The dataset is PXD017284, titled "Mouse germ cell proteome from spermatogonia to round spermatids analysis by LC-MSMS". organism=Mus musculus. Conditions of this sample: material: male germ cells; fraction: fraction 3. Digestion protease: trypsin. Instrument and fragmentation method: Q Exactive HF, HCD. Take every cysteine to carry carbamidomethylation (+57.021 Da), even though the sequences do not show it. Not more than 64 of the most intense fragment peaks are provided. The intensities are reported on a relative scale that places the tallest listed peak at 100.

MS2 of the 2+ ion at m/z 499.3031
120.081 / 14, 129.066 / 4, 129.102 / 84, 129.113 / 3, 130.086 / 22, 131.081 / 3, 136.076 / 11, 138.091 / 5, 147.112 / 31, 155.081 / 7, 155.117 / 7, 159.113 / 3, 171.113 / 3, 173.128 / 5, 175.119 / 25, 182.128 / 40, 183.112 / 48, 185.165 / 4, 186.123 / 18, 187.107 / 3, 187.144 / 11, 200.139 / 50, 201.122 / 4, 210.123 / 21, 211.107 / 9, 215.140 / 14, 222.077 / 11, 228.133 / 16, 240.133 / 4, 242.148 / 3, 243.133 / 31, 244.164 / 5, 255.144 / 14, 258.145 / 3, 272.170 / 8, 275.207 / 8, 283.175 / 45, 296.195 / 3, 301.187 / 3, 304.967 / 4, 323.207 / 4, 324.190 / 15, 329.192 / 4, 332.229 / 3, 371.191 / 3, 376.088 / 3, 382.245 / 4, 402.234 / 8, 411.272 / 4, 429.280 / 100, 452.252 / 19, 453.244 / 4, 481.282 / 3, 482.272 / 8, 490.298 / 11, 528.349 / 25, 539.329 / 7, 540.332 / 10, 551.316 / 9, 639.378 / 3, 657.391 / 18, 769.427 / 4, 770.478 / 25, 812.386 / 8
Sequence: QVLEVPGKK
Probability: 99%
Close rivals: none in contention
Modifications: none
Chemical formula: C45H80N12O13
Theoretical neutral mass: 996.5968 Da
Precursor error: -5.1 ppm
Explained intensity: 66%
Bonds covered: 7 of 8
Residues whose order the peaks leave open: Q1-V2
Fragment assignments:
147.112: y1
275.207: y2
332.229: y3
429.280: y4
528.349: y5
657.391: y6
770.478: y7
228.133: b2
129.102: y1-H2O
130.086: y1-NH3
411.272: y4-H2O
639.378: y6-H2O
210.123: b2-H2O
211.107: b2-NH3
323.207: b3-H2O
324.190: b3-NH3
452.252: b4-H2O
551.316: b5-H2O
200.139: a2
490.298: precursor-H2O 2+
155.081: int PG
186.123: int GK
215.140: int LE-CO
243.133: int LE
283.175: int PGK
382.245: int VPGK